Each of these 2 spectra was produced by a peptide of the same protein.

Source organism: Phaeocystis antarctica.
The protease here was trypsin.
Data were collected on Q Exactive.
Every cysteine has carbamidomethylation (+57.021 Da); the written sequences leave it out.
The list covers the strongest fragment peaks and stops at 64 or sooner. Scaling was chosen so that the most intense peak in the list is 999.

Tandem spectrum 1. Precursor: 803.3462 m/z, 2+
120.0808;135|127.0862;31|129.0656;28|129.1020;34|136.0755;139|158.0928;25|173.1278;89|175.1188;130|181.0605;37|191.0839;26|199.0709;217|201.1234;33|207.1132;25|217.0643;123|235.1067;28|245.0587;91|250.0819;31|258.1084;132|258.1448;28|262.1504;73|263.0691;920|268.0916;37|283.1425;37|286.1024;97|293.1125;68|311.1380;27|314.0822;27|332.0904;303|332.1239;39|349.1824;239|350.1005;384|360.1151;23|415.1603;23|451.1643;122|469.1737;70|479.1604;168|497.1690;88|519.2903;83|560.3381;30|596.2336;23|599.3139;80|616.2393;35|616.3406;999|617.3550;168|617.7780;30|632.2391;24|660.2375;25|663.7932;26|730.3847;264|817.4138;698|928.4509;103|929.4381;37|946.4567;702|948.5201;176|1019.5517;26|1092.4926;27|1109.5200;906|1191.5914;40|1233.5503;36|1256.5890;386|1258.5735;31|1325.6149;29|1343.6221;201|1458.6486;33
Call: M(ox)DSFYESNPGLSSR
Probability correct: 99%
Fragment matches:
120.0808 → Imm-F
136.0755 → Imm-Y
158.0928 → y1-NH3
173.1278 → int(LS-CO)
175.1188 → y1
199.0709 → b2-CH4SO
201.1234 → int(LS)
207.1132 → int(SF-CO)
235.1067 → int(SF)
245.0587 → b2-H2O
258.1448 → int(GLS)
262.1504 → y2
263.0691 → b2
283.1425 → int(FY-CO)
286.1024 → b3-CH4SO
293.1125 → int(YE)
311.1380 → int(FY)
332.0904 → b3-H2O
349.1824 → y3
350.1005 → b3
469.1737 → a4
479.1604 → b4-H2O
497.1690 → b4
519.2903 → y5
596.2336 → b5-CH4SO
599.3139 → y6-NH3
616.3406 → y6
632.2391 → a5
660.2375 → b5
730.3847 → y7
817.4138 → y8
928.4509 → y9-H2O
929.4381 → y9-NH3
946.4567 → y9
1092.4926 → y10-NH3
1109.5200 → y10
1256.5890 → y11
1325.6149 → y12-H2O
1343.6221 → y12
1458.6486 → y13

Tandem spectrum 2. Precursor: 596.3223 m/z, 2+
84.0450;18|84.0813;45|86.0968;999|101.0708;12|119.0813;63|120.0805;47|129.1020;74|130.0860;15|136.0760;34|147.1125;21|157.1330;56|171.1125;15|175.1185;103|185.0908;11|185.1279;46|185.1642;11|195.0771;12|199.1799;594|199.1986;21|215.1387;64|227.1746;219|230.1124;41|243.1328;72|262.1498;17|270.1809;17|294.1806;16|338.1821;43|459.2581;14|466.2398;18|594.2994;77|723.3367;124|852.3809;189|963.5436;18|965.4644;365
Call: LILEEQQYR
Probability correct: 99%
Fragment matches:
84.0450 → Imm-E-H2O
86.0968 → Imm-L/I
101.0708 → Imm-Q
136.0760 → Imm-Y
175.1185 → y1
199.1799 → a2
215.1387 → int(LE-CO)
227.1746 → b2
243.1328 → int(LE)
338.1821 → y2
466.2398 → y3
594.2994 → y4
723.3367 → y5
852.3809 → y6
965.4644 → y7

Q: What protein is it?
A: CbbX (cbbX, G9FI56).

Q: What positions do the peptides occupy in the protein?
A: MDSFYESNPGLSSR (175-188), LILEEQQYR (209-217).

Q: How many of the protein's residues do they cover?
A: Covered: 23 of 290 residues = 8%.